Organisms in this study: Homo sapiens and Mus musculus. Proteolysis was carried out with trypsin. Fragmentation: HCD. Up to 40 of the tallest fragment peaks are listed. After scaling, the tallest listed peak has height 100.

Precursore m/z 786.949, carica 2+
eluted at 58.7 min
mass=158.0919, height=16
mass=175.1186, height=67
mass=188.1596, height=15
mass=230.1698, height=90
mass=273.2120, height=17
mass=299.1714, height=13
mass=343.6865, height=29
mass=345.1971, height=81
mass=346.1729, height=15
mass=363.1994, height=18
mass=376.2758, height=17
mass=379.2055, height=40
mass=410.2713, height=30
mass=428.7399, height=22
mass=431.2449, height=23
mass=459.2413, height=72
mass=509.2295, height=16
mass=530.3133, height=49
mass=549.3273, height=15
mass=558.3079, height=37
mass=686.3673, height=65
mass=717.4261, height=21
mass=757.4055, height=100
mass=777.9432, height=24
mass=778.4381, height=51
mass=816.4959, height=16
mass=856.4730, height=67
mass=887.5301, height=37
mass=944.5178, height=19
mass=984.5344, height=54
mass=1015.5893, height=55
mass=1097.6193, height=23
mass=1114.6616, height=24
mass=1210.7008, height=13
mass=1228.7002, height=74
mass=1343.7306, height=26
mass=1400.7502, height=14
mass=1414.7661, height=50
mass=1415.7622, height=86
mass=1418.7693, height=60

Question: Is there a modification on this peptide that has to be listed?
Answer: Yes. To report: a TMT 6/10/11-plex tag on the N-terminus.

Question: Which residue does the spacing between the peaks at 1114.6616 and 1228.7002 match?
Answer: The observed gap, 114.0386, agrees with the residue mass of asparagine (N), 114.0429.

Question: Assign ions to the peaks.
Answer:
- y1 +R, 175.1186
- y3 +ST, 363.1994
- y6 +QLL, 717.4261
- y7 +V, 816.4959
- y8 +A, 887.5301
- y9 +Q, 1015.5893
- y10 +V, 1114.6616
- y11 +N, 1228.7002
- b1 +[TMT6plex]-D, 345.1971
- b2 +N, 459.2413
- b3 +V, 558.3079
- b4 +Q, 686.3673
- b5 +A, 757.4055
- b6 +V, 856.4730
- b7 +Q, 984.5344
- b8 +L, 1097.6193
- b9 +L, 1210.7008
- y1-NH3, 158.0919
- y3-NH3, 346.1729
- a2, 431.2449
- a3, 530.3133
- precursor-H2O^2+, 777.9432
- precursor-NH3^2+, 778.4381
- internal VQA, 299.1714
- tag ion, 230.1698

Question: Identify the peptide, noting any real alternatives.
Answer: [TMT6plex]-DNVQAVQLLSTR (almost certain, 99%)

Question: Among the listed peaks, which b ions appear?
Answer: b1, b2, b3, b4, b5, b6, b7, b8 and b9.

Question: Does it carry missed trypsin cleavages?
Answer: Zero missed sites.

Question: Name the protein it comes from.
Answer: Cytoskeleton-associated protein 2 (Ckap2, Q3V1H1, Mus musculus), residues 120 to 131.